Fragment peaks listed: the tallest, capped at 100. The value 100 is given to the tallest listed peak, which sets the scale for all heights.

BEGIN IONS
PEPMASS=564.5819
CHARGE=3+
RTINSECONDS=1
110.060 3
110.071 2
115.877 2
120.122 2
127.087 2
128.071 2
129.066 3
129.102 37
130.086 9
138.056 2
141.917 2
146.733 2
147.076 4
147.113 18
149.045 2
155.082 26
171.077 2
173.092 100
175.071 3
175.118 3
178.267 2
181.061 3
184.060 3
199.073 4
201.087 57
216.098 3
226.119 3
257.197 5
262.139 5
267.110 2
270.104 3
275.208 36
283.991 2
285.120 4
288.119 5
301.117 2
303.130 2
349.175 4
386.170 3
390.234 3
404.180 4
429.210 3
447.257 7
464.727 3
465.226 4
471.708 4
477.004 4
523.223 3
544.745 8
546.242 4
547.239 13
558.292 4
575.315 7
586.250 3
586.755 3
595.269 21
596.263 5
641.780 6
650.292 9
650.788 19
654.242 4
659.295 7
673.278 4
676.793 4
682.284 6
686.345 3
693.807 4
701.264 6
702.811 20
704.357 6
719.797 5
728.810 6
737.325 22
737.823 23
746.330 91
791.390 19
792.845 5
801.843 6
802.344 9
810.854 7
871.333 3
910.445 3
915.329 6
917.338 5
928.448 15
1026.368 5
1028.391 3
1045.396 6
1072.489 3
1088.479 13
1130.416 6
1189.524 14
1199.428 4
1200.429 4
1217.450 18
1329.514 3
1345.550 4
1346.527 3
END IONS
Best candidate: AESSQTC(cam)HSEQGDKK 99%
Chemical formula: C65H106N22O29S; Calculated mass: 1690.7217 Da; Mass error: +1.3 ppm; Intensity explained: 73%; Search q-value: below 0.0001; Protein match: ATP-dependent DNA helicase Q1 (RECQL, P46063); Organism: Homo sapiens
Ion assignments: imm. H (110.07) | y1-H2O (129.10) | y1-NH3 (130.09) | SS-CO internal (147.08) | y1 (147.11) | a2 (173.09) | SS internal (175.07) | b2 (201.09) | SQ internal (216.10) | y2-H2O (257.20) | y2 (275.21) | SSQ-H2O internal (285.12) | b3 (288.12) | QGD internal (301.12) | SSQ internal (303.13) | y3 (390.23) | SSQT internal (404.18) | QGDK internal (429.21) | y4 (447.26) | y8++ (464.73) | y9++ (544.75) | y5-NH3 (558.29) | y5 (575.32) | b6-H2O (586.25) | y10-NH3++ (586.76) | y10++ (595.27) | y11-H2O++ (650.29) | y11-NH3++ (650.79) | y11++ (659.30) | y6-H2O (686.35) | y12-H2O++ (693.81) | y12++ (702.81) | y6 (704.36) | y13-H2O++ (737.33) | y13-NH3++ (737.82) | y13++ (746.33) | y7 (791.39) | y14-H2O++ (801.84) | y14-NH3++ (802.34) | y14++ (810.85) | y8-H2O (910.45) | y8 (928.45) | y9 (1088.48) | y10 (1189.52)

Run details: Species: Homo sapiens. Experimental condition: strain: HEK293T; material: cells; genotype: control vector; treatment: control (empty vector); extract: anti-Flag immunoprecipitation. Enzymatic digestion was performed using trypsin. Which instrument and fragmentation? Orbitrap Fusion Lumos and HCD.